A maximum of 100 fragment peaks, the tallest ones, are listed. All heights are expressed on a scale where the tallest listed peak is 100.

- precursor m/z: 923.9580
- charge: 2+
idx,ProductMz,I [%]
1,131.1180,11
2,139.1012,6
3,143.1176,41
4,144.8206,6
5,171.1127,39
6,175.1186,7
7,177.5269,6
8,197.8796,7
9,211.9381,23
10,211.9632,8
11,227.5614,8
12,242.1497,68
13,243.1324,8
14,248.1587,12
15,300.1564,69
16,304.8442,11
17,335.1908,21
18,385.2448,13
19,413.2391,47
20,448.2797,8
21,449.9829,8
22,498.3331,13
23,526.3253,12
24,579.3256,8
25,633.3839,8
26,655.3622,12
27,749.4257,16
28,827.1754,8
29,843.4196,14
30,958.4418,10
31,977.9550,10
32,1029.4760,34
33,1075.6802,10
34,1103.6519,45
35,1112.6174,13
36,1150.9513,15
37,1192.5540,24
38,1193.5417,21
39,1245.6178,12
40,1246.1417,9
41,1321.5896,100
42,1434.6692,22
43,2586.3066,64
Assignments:
1321.5896 y11
300.1564 b3
413.2391 b4
143.1176 a2
171.1127 b2
1029.4760 y9
1192.5540 y10
1434.6692 y12
335.1908 y3
843.4196 y7
385.2448 a4
248.1587 y2
526.3253 b5
655.3622 b6
958.4418 y8
579.3256 y5
448.2797 y4
243.1324 int IE
Proposed sequence: GIELIEYADTYMLSTK (near certain, 99%)
Mods: none; Chemical formula: C83H131N17O28S; Calculated mass: 1845.9070 Da; Precursor mass error: -3.0 ppm; Matched intensity: 54%; Backbone bonds with an ion: 12 of 15; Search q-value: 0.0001; Protein: Segregation and condensation protein B (scpB, P35155); Species: Bacillus subtilis

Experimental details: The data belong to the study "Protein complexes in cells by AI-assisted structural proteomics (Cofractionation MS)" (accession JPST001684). Organism of origin: Bacillus subtilis subsp. subtilis str. 168. Recorded for this sample: strain: 168. Proteins were proteolysed with trypsin. The peptides were measured on Q Exactive.